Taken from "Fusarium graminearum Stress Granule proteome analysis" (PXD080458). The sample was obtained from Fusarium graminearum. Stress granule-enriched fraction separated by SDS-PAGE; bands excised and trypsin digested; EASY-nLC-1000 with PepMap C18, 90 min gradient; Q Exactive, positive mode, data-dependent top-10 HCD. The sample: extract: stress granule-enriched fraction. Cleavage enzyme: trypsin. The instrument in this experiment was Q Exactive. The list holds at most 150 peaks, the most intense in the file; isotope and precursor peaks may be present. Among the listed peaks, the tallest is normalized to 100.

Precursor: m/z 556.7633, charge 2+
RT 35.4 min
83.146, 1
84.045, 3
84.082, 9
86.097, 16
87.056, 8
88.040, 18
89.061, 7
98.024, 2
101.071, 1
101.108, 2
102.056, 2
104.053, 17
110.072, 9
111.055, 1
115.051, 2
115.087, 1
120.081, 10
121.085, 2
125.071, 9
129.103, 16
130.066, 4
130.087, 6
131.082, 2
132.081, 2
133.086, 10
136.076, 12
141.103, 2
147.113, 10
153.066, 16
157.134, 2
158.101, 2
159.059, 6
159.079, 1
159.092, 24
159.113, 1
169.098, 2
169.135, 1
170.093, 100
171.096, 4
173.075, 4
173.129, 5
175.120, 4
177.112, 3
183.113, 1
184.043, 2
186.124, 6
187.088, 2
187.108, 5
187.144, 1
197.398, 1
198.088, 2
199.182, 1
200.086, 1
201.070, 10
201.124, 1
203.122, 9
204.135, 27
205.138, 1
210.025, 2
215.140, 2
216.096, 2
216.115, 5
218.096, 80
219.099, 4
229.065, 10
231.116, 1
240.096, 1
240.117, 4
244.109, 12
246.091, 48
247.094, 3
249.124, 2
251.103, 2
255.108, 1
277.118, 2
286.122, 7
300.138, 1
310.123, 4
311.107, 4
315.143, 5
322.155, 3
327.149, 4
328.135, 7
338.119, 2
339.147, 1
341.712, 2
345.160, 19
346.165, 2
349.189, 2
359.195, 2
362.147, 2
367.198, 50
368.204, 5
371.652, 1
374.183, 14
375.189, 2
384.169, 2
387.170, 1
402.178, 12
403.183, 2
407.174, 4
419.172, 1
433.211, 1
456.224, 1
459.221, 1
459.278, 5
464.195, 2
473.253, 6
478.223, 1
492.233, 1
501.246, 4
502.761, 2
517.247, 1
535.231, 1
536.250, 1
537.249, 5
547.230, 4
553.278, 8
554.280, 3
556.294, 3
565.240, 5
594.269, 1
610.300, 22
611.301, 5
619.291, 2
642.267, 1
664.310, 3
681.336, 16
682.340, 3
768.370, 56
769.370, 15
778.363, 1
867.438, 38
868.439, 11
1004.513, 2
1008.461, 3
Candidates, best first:
1) NMVSAGWYGK: 99%
Modified residues: none
Error: -0.0 ppm
Intensity explained: 60%
Cleavages seen: 8 of 9
Source protein: 3-hydroxybutyryl-CoA dehydrogenase (FUG_LOCUS104036, A0A2H3FLK2)
Residues: 301-310
Stretches of unproven order: N1-M2
Assigned peaks: 147.11: y1, 204.14: y2, 367.20: y3, 553.28: y4, 610.30: y5, 681.34: y6, 768.37: y7, 867.44: y8, 246.09: b2, 345.16: b3, 129.10: y1-H2O, 130.09: y1-NH3, 186.12: y2-H2O, 187.11: y2-NH3, 349.19: y3-H2O, 536.25: y4-NH3, 664.31: y6-NH3, 229.07: b2-NH3, 327.15: b3-H2O, 328.14: b3-NH3, 87.06: a1, 218.10: a2, 203.12: int(MV-CO), 216.12: int(GW-CO), 231.12: int(MV), 244.11: int(GW), 402.18: int(SAGW), 407.17: int(GWY), 464.20: int(GWYG), 84.08: imm K-NH3, 101.11: imm K, 104.05: imm M, 136.08: imm Y, 159.09: imm W, 205.14: y2 13C, 219.10: a2 13C, 247.09: b2 13C, 346.17: b3 13C, 368.20: y3 13C, 403.18: int(SAGW) 13C, 554.28: y4 13C, 611.30: y5 13C, 682.34: y6 13C, 769.37: y7 13C, 868.44: y8 13C